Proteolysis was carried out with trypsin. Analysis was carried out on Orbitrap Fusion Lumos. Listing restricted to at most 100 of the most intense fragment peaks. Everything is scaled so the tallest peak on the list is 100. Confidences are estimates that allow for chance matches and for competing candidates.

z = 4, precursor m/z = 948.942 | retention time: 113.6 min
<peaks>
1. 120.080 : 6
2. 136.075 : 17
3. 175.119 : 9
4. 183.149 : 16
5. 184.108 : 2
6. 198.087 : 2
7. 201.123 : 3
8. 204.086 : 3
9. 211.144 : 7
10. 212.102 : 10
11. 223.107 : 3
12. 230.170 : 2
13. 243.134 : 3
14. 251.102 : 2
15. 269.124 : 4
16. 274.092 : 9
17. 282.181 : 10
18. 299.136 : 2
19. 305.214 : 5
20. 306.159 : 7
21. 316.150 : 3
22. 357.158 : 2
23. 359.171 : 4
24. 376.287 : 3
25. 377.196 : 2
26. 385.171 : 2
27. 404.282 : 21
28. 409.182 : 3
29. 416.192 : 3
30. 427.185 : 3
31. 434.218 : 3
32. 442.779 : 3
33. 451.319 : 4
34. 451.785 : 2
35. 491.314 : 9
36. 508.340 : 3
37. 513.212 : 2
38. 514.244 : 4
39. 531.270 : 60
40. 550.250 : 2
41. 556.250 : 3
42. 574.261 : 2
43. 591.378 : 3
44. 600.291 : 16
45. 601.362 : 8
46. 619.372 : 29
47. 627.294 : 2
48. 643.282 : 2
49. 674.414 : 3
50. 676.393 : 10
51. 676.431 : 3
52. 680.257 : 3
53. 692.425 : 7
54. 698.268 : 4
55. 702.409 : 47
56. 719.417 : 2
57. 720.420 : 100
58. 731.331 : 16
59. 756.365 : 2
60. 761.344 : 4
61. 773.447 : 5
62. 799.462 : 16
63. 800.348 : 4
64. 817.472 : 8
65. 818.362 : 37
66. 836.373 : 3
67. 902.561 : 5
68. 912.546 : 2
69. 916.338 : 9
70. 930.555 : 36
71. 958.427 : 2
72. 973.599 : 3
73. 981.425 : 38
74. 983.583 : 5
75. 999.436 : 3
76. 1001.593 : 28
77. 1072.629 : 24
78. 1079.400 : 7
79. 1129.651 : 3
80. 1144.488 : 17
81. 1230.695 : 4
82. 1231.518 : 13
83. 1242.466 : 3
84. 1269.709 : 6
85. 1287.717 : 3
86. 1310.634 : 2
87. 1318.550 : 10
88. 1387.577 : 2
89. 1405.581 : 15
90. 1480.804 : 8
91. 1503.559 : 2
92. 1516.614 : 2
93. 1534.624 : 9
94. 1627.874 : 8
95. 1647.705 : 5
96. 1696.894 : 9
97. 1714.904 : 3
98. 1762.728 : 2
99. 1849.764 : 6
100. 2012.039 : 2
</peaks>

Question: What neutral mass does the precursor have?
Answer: That works out to 3791.739 Da: (m/z − 1.00728) × 4.

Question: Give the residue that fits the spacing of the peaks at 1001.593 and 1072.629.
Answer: Spacing 71.036 -> alanine (A), residue mass 71.037.

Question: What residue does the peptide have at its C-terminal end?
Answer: Residue: arginine (R).

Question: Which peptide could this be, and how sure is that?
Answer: (+304.21)-VSQTPIAAGTGPNFSLSDLESSSYYSMS(+79.97)PGAMR
Reliability: confident
Competing matches: n/a

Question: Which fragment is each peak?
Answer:
ion	m/z
immonium F	120.080
immonium Y	136.075
y1+	175.119
int(PI-CO)	183.149
int(PN-CO)	184.108
int(SL)	201.123
int(PI)	211.144
int(PN)	212.102
int(SY-CO)	223.107
int(LE)	243.134
int(SY)	251.102
int(GPN)	269.124
int(PIA)	282.181
cleaved tag	305.214
y2+	306.159
int(LSD)	316.150
int(PGAM)	357.158
int(PNF)	359.171
a1+	376.287
y3+	377.196
b1+	404.282
int(GPNF)	416.192
y4+	434.218
b2+	491.314
y5-NH3+	514.244
y5+	531.270
a3+	591.378
y6-H3PO4+	600.291
b3-H2O+	601.362
b3+	619.372
y6-H2O+	680.257
a4+	692.425
y6+	698.268
b4-H2O+	702.409
b4+	720.420
y7-H3PO4+	731.331
b5-H2O+	799.462
b5+	817.472
y8-H3PO4+	818.362
a6+	902.561
b6-H2O+	912.546
y8+	916.338
b6+	930.555
a7+	973.599
y9-H3PO4+	981.425
b7-H2O+	983.583
b7+	1001.593
b8+	1072.629
y9+	1079.400
b9+	1129.651
y10-H3PO4+	1144.488
b10+	1230.695
y11-H3PO4+	1231.518
y10+	1242.466
b11-H2O+	1269.709
b11+	1287.717
y12-H3PO4+	1318.550
y26-H2O++	1387.577
y13-H3PO4+	1405.581
b13-H2O+	1480.804
y13+	1503.559
y14-H3PO4+	1534.624
b14-H2O+	1627.874
y15-H3PO4+	1647.705
b15-H2O+	1714.904
y16-H3PO4+	1762.728
y17-H3PO4+	1849.764

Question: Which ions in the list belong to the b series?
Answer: b1, b2, b3, b4, b5, b6, b7, b8, b9, b10 and b11.

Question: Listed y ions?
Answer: y1, y2, y3, y4, y5, y6, y8, y9, y10 and y13.

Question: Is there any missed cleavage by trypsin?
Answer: Count: 0.

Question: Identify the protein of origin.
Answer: Nuclear factor 1 A-type (Nfia, Q02780), residues 254 to 286.